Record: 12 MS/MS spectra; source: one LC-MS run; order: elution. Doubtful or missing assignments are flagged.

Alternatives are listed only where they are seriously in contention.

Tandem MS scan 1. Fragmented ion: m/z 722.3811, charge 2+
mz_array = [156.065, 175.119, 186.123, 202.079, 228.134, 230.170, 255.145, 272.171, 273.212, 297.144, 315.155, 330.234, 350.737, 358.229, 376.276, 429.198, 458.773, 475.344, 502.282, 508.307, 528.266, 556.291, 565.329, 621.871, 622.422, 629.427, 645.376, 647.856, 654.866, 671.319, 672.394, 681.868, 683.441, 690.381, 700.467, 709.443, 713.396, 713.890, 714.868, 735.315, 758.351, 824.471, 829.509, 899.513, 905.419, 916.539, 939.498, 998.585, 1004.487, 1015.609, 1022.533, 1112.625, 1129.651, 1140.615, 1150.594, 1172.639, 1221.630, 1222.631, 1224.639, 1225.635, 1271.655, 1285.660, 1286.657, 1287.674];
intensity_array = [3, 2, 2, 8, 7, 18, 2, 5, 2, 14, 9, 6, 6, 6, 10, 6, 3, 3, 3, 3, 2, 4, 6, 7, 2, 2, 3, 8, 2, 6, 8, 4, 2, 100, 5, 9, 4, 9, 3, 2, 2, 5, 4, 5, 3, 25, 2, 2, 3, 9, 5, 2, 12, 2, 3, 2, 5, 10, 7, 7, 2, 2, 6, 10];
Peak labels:
- intact tag, 230.17
- a1, 330.23
- b1, 358.23
- y1, 376.28
- y2, 475.34
- b3-CH4SO, 556.29
- b4-CH4SO, 671.32
- prec-CH4SO^2, 690.38
- y4, 709.44
- b4, 735.32
- b5-CH4SO, 758.35
- y5, 824.47
- b6-CH4SO, 905.42
- y6, 939.50
- b7-CH4SO, 1004.49
- y7-CH4SO, 1022.53
Candidate peptides: {"(+229.16)-QM(+15.99)DDSFVK(+229.16)": 0.90}

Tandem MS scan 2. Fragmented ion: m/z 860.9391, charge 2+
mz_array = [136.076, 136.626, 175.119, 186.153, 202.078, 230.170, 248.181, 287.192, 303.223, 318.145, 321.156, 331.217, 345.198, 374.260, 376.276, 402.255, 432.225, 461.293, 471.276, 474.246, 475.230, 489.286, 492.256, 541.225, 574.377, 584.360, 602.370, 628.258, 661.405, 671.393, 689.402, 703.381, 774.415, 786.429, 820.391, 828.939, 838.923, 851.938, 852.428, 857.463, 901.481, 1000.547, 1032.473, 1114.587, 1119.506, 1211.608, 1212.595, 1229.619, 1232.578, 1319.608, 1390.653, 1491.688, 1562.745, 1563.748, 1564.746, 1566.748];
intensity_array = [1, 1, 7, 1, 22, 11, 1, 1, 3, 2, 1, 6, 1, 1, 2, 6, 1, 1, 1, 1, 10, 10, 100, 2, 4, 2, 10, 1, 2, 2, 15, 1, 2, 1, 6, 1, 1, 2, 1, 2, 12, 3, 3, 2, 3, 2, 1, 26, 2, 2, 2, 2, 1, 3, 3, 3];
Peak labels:
- Imm-Y, 136.08
- y1, 175.12
- intact tag, 230.17
- a1, 303.22
- internal PGY, 318.15
- y2-NH3, 321.16
- b1, 331.22
- a2, 374.26
- b2, 402.26
- a3, 461.29
- b3-H2O, 471.28
- y4-H2O, 474.25
- y4-NH3, 475.23
- b3, 489.29
- y4, 492.26
- internal PDVND, 541.23
- a4, 574.38
- b4-H2O, 584.36
- b4, 602.37
- a5, 661.41
- b5-H2O, 671.39
- b5, 689.40
- y7, 820.39
- prec-H2O^2, 851.94
- prec-NH3^2, 852.43
- b7, 901.48
- b8, 1000.55
- y9, 1032.47
- b9, 1114.59
- y10, 1119.51
- b10-H2O, 1211.61
- b10-NH3, 1212.60
- b10, 1229.62
- y11, 1232.58
- y13, 1390.65
Candidate peptides: {"(+229.16)-TASLSPDVNDPGYR": 0.99}

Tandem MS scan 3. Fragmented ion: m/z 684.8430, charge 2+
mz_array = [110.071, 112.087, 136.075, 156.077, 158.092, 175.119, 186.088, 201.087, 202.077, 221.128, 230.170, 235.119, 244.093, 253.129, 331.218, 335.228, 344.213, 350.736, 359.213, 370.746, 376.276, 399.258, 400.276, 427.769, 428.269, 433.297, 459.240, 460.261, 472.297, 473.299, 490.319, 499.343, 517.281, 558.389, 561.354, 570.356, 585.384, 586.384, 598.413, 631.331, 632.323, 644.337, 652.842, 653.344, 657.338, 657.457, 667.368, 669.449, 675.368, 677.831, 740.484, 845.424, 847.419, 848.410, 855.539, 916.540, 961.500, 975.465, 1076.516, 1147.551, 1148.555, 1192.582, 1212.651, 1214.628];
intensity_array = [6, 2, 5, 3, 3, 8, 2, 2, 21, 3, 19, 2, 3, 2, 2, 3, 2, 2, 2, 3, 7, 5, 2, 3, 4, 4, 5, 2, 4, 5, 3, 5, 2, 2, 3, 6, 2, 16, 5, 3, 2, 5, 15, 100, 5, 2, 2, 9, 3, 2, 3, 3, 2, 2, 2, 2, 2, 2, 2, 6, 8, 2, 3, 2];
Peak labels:
- Imm-R-NH3, 112.09
- y1-NH3, 158.09
- y1, 175.12
- intact tag, 230.17
- b1, 331.22
- b2, 460.26
- b3, 517.28
- prec-CH4SO^2, 652.84
- y8-CH4SO, 845.42
- b6, 847.42
Candidate peptides: {"(+229.16)-TEGWGSLSM(+15.99)R": 0.90}

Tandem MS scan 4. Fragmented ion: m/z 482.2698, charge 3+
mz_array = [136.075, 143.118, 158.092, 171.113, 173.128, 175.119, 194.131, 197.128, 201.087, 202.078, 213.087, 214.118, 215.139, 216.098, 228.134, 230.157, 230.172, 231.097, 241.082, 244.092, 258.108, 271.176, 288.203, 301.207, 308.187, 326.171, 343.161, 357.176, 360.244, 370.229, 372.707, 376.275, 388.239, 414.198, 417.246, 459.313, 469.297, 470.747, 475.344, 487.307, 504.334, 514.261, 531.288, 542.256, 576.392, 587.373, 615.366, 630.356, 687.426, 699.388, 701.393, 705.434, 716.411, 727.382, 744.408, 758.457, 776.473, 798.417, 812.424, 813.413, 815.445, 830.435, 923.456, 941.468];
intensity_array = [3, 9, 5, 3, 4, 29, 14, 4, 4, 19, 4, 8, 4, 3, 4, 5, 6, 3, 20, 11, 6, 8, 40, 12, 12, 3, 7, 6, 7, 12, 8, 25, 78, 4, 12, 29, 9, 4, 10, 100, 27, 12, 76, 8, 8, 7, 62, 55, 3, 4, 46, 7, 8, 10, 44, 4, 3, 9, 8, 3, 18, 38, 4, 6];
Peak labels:
- internal AV-CO, 143.12
- y1-NH3, 158.09
- internal AV, 171.11
- y1, 175.12
- internal EA, 201.09
- internal VN, 214.12
- internal NE-CO, 216.10
- internal VQ, 228.13
- intact tag, 230.17
- internal NE, 244.09
- internal QE, 258.11
- y2-NH3, 271.18
- y2, 288.20
- b1, 301.21
- internal VNE, 343.16
- internal VQE, 357.18
- a2, 360.24
- b2-H2O, 370.23
- b2, 388.24
- internal EAVN, 414.20
- y3, 417.25
- a3, 459.31
- b3-H2O, 469.30
- y8-H2O^2, 470.75
- b3, 487.31
- y4-NH3, 514.26
- y4, 531.29
- a4, 587.37
- b4, 615.37
- y5, 630.36
- y6, 701.39
- a5, 716.41
- b5-NH3, 727.38
- b5, 744.41
- b6-NH3, 798.42
- y7-H2O, 812.42
- y7-NH3, 813.41
- b6, 815.45
- y7, 830.44
- y8-NH3, 941.47
Candidate peptides: {"(+229.16)-ASVQEAVNEIR": 0.99}

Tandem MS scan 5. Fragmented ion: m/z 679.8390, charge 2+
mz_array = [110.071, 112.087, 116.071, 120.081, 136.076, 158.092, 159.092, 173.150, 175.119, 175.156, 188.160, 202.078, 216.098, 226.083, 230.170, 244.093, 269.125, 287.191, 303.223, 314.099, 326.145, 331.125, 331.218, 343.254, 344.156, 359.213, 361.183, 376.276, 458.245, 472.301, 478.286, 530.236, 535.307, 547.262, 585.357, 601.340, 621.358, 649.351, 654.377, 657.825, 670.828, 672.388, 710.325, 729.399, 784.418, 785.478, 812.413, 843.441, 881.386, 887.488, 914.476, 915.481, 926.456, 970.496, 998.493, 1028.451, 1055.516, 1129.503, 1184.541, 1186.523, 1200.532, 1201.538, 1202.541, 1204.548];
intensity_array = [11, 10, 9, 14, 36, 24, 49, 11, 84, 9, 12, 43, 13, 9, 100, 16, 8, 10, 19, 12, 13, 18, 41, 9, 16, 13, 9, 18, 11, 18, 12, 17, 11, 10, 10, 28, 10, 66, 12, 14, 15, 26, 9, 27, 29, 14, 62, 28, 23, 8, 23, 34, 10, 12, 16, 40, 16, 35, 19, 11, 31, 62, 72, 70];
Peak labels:
- Imm-R-NH3, 112.09
- Imm-F, 120.08
- Imm-Y, 136.08
- y1-NH3, 158.09
- Imm-W, 159.09
- y1, 175.12
- intact tag, 230.17
- a1, 303.22
- b1, 331.22
- y3-NH3, 344.16
- y3, 361.18
- b2, 478.29
- y4-NH3, 530.24
- b3, 535.31
- y4, 547.26
- a4, 621.36
- b4, 649.35
- prec-H2O^2, 670.83
- y5, 710.33
- a5, 784.42
- b5, 812.41
- y7, 881.39
- a6, 970.50
- b6, 998.49
- y8, 1028.45
- b7, 1055.52
Candidate peptides: {"(+229.16)-TFGNYWGER": 0.99}

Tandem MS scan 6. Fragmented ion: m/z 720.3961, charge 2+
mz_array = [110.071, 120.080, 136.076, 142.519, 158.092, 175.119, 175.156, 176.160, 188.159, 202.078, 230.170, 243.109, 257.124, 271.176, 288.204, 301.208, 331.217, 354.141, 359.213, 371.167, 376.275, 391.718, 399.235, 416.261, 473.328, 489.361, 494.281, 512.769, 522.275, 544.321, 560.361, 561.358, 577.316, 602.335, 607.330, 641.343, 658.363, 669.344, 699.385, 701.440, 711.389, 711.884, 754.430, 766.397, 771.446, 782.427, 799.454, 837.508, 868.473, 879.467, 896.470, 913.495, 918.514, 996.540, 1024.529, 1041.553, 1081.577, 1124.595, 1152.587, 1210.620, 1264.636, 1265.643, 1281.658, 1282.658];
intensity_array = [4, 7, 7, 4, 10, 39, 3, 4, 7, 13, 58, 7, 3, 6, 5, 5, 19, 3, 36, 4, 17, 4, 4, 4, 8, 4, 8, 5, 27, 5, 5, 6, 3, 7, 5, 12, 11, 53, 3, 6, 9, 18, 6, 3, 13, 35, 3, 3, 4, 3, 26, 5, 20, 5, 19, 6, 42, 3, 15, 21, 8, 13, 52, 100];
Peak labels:
- Imm-F, 120.08
- Imm-Y, 136.08
- y1-NH3, 158.09
- y1, 175.12
- intact tag, 230.17
- internal NQ, 243.11
- internal QQ, 257.12
- y2-NH3, 271.18
- y2, 288.20
- a1, 331.22
- b1, 359.21
- internal NQQ, 371.17
- y3-NH3, 399.24
- y3, 416.26
- a2, 494.28
- b2, 522.28
- y4, 544.32
- a3, 641.34
- y5, 658.36
- b3, 669.34
- prec-H2O^2, 711.39
- prec-NH3^2, 711.88
- a4, 754.43
- y6, 771.45
- b4, 782.43
- a5, 868.47
- b5, 896.47
- y7, 918.51
- a6, 996.54
- b6, 1024.53
- y8, 1081.58
- a7, 1124.60
- b7, 1152.59
Candidate peptides: {"(+229.16)-EYFLNQQIR": 0.99}

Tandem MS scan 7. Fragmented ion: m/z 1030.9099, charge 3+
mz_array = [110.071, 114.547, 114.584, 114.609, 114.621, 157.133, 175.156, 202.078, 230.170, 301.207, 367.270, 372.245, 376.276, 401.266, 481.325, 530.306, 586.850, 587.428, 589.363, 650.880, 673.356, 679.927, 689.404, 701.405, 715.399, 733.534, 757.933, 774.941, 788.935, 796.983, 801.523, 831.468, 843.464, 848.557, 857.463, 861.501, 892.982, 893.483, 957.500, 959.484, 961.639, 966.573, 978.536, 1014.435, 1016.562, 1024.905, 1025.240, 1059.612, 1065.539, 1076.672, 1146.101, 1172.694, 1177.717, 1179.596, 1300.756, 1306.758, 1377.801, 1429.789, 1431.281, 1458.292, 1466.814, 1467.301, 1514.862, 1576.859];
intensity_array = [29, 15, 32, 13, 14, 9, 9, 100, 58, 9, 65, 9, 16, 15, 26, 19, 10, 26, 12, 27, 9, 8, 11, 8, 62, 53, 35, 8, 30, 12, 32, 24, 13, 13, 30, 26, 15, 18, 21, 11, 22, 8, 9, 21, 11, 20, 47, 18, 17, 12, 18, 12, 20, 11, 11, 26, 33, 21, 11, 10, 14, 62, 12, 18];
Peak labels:
- Imm-H, 110.07
- intact tag, 230.17
- y2^2, 367.27
- y1, 376.28
- b3^2, 401.27
- y4^2, 481.33
- b5^2, 530.31
- b6^2, 586.85
- b1, 587.43
- y6^2, 589.36
- b7^2, 650.88
- y8^2, 689.40
- internal DLDK(+229.16), 701.41
- b8^2, 715.40
- y2, 733.53
- y9^2, 757.93
- b9^2, 788.94
- b3, 801.52
- y10^2, 831.47
- y3, 848.56
- b10^2, 857.46
- b11^2, 892.98
- b11^2 iso1, 893.48
- b12^2, 957.50
- y4, 961.64
- y13^2, 1016.56
- prec-H2O^3, 1024.91
- prec-NH3^3, 1025.24
- b5, 1059.61
- b14^2, 1065.54
- y5, 1076.67
- b6, 1172.69
- y6, 1177.72
- b16^2, 1179.60
- b7, 1300.76
- y7, 1306.76
- y8, 1377.80
- b8, 1429.79
- y9, 1514.86
- b9, 1576.86
Candidate peptides: {"(+229.16)-K(+229.16)VDEEIQEFHAETDLDK(+229.16)K(+229.16)": 0.99}

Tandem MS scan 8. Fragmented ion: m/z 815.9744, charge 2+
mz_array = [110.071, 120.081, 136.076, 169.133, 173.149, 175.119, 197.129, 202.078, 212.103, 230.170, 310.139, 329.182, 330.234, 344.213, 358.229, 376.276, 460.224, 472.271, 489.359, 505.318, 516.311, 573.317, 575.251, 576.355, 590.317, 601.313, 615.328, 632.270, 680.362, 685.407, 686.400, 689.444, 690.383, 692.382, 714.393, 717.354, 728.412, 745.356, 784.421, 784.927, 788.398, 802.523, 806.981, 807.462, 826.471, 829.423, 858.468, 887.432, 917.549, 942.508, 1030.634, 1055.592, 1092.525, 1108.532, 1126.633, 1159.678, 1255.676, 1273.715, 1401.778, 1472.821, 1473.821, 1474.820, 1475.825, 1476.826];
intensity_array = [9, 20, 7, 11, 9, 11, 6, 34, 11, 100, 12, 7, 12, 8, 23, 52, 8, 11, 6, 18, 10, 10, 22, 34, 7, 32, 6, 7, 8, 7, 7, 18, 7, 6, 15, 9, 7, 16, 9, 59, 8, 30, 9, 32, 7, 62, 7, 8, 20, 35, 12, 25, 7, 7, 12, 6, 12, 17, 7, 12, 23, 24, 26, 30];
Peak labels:
- intact tag, 230.17
- a1, 330.23
- b1, 358.23
- y1, 376.28
- b2, 472.27
- y2, 505.32
- a3, 573.32
- y3, 576.36
- b3, 601.31
- a4, 686.40
- y4, 689.44
- b4, 714.39
- y5, 802.52
- prec-NH3^2, 807.46
- b5, 829.42
- y6, 917.55
- b6, 942.51
- y7, 1030.63
- b7, 1055.59
- b8, 1126.63
- y8, 1159.68
- b9, 1255.68
- y9, 1273.72
Candidate peptides: {"(+229.16)-QNEIDIIAEK(+229.16)": 0.99}

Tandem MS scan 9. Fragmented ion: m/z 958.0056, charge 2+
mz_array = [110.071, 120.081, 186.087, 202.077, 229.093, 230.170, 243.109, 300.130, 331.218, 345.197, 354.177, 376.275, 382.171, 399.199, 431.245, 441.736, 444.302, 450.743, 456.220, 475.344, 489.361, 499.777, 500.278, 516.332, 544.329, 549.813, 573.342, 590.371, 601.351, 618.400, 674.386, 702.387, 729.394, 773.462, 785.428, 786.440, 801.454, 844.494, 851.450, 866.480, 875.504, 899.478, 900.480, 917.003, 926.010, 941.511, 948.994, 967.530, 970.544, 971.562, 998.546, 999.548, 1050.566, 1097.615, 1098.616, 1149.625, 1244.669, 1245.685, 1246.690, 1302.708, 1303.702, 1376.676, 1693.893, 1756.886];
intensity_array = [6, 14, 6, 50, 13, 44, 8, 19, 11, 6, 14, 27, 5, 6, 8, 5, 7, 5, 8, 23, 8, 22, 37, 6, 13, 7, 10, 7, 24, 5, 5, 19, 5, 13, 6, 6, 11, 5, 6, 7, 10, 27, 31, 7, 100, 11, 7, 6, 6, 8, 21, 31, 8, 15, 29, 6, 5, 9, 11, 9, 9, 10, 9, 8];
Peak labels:
- Imm-F, 120.08
- intact tag, 230.17
- b1, 331.22
- y1, 376.28
- b2, 444.30
- y2, 475.34
- b3, 573.34
- y3, 590.37
- b4, 702.39
- a5, 773.46
- b5, 801.45
- y5, 866.48
- prec-CH4SO^2, 926.01
- y6, 967.53
- y7-CH4SO, 1050.57
- b10-CH4SO, 1376.68
Candidate peptides: {"(+229.16)-TLEEVM(+15.99)TFEDVK(+229.16)": 0.99}

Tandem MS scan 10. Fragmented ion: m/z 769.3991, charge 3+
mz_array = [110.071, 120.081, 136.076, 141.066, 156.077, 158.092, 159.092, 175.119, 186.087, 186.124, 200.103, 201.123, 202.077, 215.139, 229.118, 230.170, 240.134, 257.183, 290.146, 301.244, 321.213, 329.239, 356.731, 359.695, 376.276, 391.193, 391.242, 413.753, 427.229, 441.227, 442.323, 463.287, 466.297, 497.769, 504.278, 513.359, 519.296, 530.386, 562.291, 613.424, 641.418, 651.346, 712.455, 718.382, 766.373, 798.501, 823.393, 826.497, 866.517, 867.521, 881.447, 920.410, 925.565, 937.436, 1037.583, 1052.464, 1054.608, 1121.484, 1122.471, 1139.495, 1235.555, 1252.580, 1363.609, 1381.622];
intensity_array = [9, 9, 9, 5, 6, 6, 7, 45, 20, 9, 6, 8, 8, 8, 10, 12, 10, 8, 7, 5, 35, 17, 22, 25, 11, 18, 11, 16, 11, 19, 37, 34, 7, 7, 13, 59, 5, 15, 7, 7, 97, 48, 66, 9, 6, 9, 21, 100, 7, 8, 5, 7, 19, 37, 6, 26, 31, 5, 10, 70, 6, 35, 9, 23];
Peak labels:
- Imm-F, 120.08
- y1-NH3, 158.09
- y1, 175.12
- internal AN, 186.09
- internal AQ, 200.10
- internal LS, 201.12
- internal LT, 215.14
- internal VE, 229.12
- intact tag, 230.17
- y2, 290.15
- a1, 301.24
- b1, 329.24
- y3, 391.19
- b2, 442.32
- y4, 504.28
- b3, 513.36
- a4, 613.42
- b4, 641.42
- y5, 651.35
- b5, 712.46
- y6, 766.37
- a6, 798.50
- y7, 823.39
- b6, 826.50
- y8-NH3, 920.41
- b7, 925.57
- y8, 937.44
- b8-NH3, 1037.58
- y9, 1052.46
- b8, 1054.61
- y10-H2O, 1121.48
- y10-NH3, 1122.47
- y10, 1139.50
- y11-NH3, 1235.56
- y11, 1252.58
- y12-H2O, 1363.61
- y12, 1381.62
Candidate peptides: {"(+229.16)-VIAQANVELSDNGDFLTDR": 0.99}

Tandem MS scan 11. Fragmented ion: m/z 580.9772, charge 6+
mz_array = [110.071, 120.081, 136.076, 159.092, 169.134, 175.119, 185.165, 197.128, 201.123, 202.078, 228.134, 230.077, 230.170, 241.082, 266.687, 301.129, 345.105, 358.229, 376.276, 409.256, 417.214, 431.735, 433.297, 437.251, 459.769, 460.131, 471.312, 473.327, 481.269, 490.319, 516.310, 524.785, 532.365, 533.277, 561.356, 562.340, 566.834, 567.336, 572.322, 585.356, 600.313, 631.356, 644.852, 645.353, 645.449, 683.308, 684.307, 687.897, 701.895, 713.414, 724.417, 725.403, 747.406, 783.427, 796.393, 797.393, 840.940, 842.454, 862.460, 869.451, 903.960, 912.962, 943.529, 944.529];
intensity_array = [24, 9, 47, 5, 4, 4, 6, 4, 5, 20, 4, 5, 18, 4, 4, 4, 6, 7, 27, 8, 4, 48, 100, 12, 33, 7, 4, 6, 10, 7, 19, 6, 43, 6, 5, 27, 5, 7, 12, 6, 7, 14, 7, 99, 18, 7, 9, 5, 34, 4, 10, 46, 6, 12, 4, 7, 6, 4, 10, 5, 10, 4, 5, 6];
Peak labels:
- Imm-Y, 136.08
- internal SL, 201.12
- internal LN, 228.13
- internal DN, 230.08
- intact tag, 230.17
- y3^2, 266.69
- internal DDN, 345.11
- y1, 376.28
- y2, 433.30
- b4^2, 459.77
- internal DDND, 460.13
- b5^2, 516.31
- y3, 532.37
- b6-NH3^2, 572.32
- b7^2, 645.35
- y4, 645.45
- b8^2, 701.90
- b9^2, 783.43
- b12-NH3^2, 903.96
Candidate peptides: {"(+229.16)-EK(+229.16)SDLEEIYNGSLNNLDDNDVLVGK(+229.16)": 0.90}

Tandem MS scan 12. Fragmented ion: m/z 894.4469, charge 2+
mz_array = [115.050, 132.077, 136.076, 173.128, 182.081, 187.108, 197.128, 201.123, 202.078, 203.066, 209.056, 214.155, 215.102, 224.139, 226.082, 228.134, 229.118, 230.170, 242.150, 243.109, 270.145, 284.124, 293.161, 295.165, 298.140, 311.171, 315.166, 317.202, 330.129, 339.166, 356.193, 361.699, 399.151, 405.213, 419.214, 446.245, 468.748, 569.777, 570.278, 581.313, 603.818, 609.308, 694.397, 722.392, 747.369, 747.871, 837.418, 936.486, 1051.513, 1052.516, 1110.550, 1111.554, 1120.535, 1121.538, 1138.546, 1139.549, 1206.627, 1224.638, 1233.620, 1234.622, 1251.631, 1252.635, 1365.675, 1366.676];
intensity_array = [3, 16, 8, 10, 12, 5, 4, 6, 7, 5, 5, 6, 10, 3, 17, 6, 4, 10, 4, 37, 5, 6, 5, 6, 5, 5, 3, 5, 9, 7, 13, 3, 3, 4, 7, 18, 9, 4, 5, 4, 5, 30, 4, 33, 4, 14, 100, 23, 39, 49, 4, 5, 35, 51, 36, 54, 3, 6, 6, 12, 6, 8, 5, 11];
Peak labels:
- Imm-Y, 136.08
- internal SI-CO, 173.13
- y1, 182.08
- internal DV-CO, 187.11
- internal SI, 201.12
- internal DS, 203.07
- internal QL-CO, 214.16
- internal DV, 215.10
- internal IN, 228.13
- internal LD, 229.12
- intact tag, 230.17
- internal QL, 242.15
- internal NQ, 243.11
- y2, 295.17
- internal SIN, 315.17
- b1, 317.20
- internal DVD, 330.13
- internal INQ, 356.19
- y3-H2O, 405.21
- b2, 446.25
- a3, 581.31
- b3, 609.31
- a4, 694.40
- b4, 722.39
- b5, 837.42
- b6, 936.49
- b7, 1051.51
- b7 iso1, 1052.52
- a8, 1110.55
- a8 iso1, 1111.55
- b8-H2O, 1120.54
- b8, 1138.55
- b9-H2O, 1233.62
- b9, 1251.63
- b9 iso1, 1252.64
- b10, 1365.68
Candidate peptides: {"(+229.16)-SEYLDVDSINQLY": 0.50, "(+229.16)-SEYLDVDSINQIY": 0.50}
Mass alone cannot separate the I and L versions.

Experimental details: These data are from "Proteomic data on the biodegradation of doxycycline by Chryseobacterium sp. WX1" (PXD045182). The biological material was derived from Chryseobacterium sp. P567. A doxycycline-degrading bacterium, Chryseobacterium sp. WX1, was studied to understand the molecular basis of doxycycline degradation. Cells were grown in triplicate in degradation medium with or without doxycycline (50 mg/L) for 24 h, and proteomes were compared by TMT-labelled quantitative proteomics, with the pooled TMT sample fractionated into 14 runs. Sample conditions: strain: WX1; material: cells; time: 24 h; medium: doxycycline degradation medium. Digestion was done with trypsin. Fragmentation by HCD; spectra measured on Orbitrap Exploris 480.